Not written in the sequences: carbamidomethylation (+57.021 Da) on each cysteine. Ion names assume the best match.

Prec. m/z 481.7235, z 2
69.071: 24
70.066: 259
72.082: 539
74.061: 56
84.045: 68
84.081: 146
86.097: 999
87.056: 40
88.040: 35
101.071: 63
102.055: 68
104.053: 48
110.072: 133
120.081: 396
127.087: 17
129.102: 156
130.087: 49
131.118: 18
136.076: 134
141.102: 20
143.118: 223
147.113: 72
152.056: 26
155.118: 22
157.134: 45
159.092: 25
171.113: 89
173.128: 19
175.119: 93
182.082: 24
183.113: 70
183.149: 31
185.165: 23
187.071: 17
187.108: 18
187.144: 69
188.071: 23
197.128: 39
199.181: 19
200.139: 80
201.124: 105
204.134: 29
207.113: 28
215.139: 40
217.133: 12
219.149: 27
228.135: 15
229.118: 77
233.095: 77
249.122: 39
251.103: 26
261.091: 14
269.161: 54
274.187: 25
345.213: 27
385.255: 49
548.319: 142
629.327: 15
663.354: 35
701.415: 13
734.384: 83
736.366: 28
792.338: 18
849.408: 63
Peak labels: none
Peptide: none found

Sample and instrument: Sample: Mus musculus. Experimental condition: strain: NOD; material: pancreatic islets. The proteins had been digested by trypsin. Instrument for these spectra: timsTOF. Fragments with a clear isotope pattern were recalculated as singly charged ions.